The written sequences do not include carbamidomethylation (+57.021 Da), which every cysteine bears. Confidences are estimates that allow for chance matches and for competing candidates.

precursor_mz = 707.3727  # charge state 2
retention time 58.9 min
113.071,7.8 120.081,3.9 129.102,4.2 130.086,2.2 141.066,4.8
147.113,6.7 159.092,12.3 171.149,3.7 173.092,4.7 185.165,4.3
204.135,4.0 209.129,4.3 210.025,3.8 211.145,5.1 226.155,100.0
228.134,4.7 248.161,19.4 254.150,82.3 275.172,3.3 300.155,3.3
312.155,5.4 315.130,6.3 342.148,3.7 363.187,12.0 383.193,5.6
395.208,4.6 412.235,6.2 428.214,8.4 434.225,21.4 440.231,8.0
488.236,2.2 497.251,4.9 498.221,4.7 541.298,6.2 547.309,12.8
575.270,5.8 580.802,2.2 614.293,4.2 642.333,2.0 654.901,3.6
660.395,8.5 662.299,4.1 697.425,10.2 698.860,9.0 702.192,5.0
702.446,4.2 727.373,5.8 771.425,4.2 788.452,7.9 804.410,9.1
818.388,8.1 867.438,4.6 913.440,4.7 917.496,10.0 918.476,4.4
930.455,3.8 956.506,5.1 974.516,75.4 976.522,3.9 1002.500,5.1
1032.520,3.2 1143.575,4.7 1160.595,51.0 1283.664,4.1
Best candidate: (+26.02)-NLWGEQLIADTK
Confidence: fairly high
Mass error: +0.6 ppm
Explained intensity: 75%
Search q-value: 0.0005
From protein: Sll0837 protein (sll0837, P73762)
Protein's organism: Synechocystis sp.
Measured neutral mass: 1412.731 Da
Order taken from the database: none
Annotated peaks: 147.113 = y(1), 248.161 = y(2), 363.187 = y(3), 434.225 = y(4), 547.309 = y(5), 660.395 = y(6), 788.452 = y(7), 917.496 = y(8), 974.516 = y(9), 1160.595 = y(10), 580.802 = y(10)++, 141.066 = b(1), 254.150 = b(2), 440.231 = b(3), 497.251 = b(4), 867.438 = b(7), 129.102 = y(1)-H2O, 130.086 = y(1)-NH3, 771.425 = y(7)-NH3, 956.506 = y(9)-H2O, 1143.575 = y(10)-NH3, 113.071 = a(1), 226.155 = a(2), 412.235 = a(3), 698.860 = precursor-NH3++, 300.155 = internal IAD, 315.130 = internal GEQ, 428.214 = internal GEQL, 159.092 = imm W

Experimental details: Organism: Synechocystis sp. PCC 6803 substr. GT-I. Sample conditions: strain: PCC 6803 substrain GT-I; material: cells; medium: BG-11; setting: turbidostat photobioreactor, artificial day-night light regime, 7% CO2. Proteins were digested with trypsin. The peptide ions were fragmented by HCD; the mass spectrometer was Q Exactive HF.